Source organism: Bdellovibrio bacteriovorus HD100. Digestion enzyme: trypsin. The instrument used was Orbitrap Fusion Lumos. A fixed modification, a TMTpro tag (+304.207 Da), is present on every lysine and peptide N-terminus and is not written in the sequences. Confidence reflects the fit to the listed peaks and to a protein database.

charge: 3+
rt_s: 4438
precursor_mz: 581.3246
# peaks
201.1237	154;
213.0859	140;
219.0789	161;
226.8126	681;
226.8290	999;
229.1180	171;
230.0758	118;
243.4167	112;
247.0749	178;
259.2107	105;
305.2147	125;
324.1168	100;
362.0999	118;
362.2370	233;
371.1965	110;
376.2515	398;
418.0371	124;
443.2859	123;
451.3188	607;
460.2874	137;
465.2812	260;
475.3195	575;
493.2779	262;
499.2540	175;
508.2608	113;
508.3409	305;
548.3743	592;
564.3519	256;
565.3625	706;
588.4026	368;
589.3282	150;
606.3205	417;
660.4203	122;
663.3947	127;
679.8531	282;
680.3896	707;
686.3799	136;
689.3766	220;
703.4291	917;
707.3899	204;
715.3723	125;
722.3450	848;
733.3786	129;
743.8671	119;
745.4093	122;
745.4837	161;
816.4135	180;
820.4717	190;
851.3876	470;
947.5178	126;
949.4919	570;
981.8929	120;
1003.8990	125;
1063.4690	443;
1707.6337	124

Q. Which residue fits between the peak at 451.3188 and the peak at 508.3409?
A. gap=57.0221; residue=glycine (G); residue mass=57.0215

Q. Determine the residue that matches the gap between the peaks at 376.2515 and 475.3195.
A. The difference is 99.0680, which corresponds to valine (V), residue mass 99.0684.

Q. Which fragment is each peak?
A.
- y1+ +K, 451.3188
- y2+ +G, 508.3409
- y3+ +G, 565.3625
- y4+ +D, 680.3896
- b1+ +A, 376.2515
- b2+ +V, 475.3195
- b3+ +L, 588.4026
- b4+ +D, 703.4291
- b6+ +MD, 949.4919
- internal DGG, 230.0758
- internal DMD, 362.0999
- intact tag, 305.2147

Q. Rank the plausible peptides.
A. {"AVLDMDLDGGK": "99%"}